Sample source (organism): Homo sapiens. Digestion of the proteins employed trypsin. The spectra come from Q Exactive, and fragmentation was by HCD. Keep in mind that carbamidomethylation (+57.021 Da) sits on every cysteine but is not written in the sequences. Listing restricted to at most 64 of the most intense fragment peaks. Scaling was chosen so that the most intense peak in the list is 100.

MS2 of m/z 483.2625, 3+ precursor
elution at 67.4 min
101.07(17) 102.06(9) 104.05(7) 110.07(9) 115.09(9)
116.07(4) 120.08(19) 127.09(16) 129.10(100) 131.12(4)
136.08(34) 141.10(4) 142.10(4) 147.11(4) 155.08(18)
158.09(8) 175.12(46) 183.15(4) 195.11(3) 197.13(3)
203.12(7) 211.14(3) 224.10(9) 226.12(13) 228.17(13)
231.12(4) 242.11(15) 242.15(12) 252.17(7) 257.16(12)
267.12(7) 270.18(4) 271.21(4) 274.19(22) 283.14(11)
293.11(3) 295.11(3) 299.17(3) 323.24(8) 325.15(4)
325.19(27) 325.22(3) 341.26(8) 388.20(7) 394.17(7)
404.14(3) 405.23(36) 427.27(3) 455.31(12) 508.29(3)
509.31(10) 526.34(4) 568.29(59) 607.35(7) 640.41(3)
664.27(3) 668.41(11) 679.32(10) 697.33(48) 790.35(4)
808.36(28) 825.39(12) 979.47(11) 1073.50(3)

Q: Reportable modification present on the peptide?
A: None to report.

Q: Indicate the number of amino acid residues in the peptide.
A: Residue count: 12.

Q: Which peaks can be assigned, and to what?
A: immonium Q at 101.07 | immonium E at 102.06 | immonium M at 104.05 | internal GP-CO at 127.09 | immonium Y at 136.08 | internal GP at 155.08 | y1-NH3+ at 158.09 | y1+ at 175.12 | internal MV-CO at 203.12 | b2-NH3+ at 211.14 | internal PQ at 226.12 | b2+ at 228.17 | internal MV at 231.12 | internal IQ at 242.15 | y2-NH3+ at 257.16 | internal YM-CO at 267.12 | y2+ at 274.19 | internal QGP at 283.14 | internal EY at 293.11 | internal YM at 295.11 | internal IQG at 299.17 | b3-H2O+ at 323.24 | b3+ at 341.26 | y3-NH3+ at 388.20 | y3+ at 405.23 | internal KIQG at 427.27 | b5-NH3+ at 509.31 | b5+ at 526.34 | y4+ at 568.29 | y5-H2O+ at 679.32 | y5+ at 697.33 | y6-NH3+ at 808.36 | y6+ at 825.39 | y8+ at 979.47

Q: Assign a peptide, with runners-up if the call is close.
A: {"VKIQGPQEYMVR": "98%"}

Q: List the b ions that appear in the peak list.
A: b2, b3 and b5.